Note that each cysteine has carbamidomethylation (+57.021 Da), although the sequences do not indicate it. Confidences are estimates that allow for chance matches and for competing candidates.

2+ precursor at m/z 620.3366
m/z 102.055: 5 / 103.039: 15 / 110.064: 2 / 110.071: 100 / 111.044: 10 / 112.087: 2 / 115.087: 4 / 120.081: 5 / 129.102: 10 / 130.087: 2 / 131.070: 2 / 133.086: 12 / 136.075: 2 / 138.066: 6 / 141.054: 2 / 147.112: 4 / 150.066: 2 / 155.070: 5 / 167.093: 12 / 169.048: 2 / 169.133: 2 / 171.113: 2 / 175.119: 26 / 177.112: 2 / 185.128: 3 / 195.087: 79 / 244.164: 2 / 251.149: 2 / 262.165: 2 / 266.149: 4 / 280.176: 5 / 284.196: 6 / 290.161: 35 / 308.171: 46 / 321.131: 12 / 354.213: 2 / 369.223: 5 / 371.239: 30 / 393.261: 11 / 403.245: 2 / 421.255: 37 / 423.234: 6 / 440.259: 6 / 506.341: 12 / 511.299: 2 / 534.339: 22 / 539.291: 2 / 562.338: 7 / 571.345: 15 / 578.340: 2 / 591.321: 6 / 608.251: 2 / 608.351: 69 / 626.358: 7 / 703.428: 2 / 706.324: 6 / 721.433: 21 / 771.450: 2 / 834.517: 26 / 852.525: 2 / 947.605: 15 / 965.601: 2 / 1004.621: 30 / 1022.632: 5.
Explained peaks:
175.119 → y1+ +R
371.239 → y3+ +PV
706.324 → y6+ +PAS(+79.97)
195.087 → b2+ +HG
308.171 → b3+ +L
421.255 → b4+ +L
534.339 → b5+ +L
354.213 → y3-NH3+
440.259 → y4-H3PO4+
511.299 → y5-H3PO4+
608.351 → y6-H3PO4+
721.433 → y7-H3PO4+
834.517 → y8-H3PO4+
947.605 → y9-H3PO4+
1004.621 → y10-H3PO4+
290.161 → b3-H2O+
403.245 → b4-H2O+
771.450 → b8-H3PO4+
167.093 → a2+
280.176 → a3+
393.261 → a4+
506.341 → a5+
571.345 → p-H3PO4++
171.113 → internal-GL
284.196 → internal-GLL
110.071 → Imm-H
112.087 → Imm-R-NH3
Peptide call: HGLLLPAS(+79.97)PVR, probability 99%
PTMs: phosphorylation on S8
Calculated monoisotopic mass: 1238.6537 Da
Mass error: +4.0 ppm
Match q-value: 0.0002
Species: Homo sapiens
Stretches of unproven order: H1-G2, P6-S8, P9-V10

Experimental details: The sample was prepared from Homo sapiens. Recorded for this sample: health: multiple myeloma; strain: AMO-1; extract: phosphopeptide enrichment (Fe3+-IMAC). The digestion used trypsin. How were the spectra acquired? On Q Exactive Plus, using HCD.